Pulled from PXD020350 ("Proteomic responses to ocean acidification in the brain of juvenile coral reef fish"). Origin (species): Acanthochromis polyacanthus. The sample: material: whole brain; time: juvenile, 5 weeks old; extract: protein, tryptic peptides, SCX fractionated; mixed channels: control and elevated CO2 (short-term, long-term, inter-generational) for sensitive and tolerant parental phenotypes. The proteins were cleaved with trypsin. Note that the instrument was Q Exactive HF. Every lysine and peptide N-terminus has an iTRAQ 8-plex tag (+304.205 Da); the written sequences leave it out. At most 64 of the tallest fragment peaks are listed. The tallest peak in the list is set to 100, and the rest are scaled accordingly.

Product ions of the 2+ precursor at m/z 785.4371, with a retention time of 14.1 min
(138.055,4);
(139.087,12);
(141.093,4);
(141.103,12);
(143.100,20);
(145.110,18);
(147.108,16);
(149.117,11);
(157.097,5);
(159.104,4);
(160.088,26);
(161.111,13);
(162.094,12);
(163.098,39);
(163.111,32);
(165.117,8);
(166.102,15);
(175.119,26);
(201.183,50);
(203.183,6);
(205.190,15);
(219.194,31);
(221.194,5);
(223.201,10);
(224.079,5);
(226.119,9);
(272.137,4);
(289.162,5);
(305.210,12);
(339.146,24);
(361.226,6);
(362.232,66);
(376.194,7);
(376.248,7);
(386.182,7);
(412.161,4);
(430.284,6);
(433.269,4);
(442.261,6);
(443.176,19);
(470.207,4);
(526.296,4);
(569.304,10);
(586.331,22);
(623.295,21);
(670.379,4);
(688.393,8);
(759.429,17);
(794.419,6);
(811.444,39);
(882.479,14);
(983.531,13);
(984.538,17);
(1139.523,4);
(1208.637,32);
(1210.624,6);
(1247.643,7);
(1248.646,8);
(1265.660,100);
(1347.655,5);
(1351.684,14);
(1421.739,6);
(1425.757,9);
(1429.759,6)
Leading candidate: GPQTAPQPLSNR 99%
PTMs: only the fixed ones; Monoisotopic mass: 1568.8578 Da; Error: +1.2 ppm; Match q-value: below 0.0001; Measured neutral mass: 1568.860 Da; Order taken from the database: P2-Q3, P6-Q7, P8-L9
Annotated peaks:
175.12 y1
272.14 y2-NH3
289.16 y2
305.21 tag ion
362.23 b1
376.19 y3
569.30 y5-NH3
586.33 y5
670.38 b4-H2O
688.39 b4
759.43 b5
794.42 y7-NH3
811.44 y7
882.48 y8
983.53 y9
984.54 b7
1208.64 y11